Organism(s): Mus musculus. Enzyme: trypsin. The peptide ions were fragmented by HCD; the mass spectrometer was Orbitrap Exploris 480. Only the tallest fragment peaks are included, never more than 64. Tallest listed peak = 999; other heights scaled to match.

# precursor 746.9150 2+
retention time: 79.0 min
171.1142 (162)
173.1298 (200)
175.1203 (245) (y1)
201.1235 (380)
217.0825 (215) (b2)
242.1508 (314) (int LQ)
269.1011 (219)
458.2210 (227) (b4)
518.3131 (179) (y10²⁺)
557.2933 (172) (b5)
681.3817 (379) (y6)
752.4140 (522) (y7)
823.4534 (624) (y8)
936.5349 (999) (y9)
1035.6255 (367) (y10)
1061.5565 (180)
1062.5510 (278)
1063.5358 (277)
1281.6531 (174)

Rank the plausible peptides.
1. TDLQVLAAHGAQIR: near certain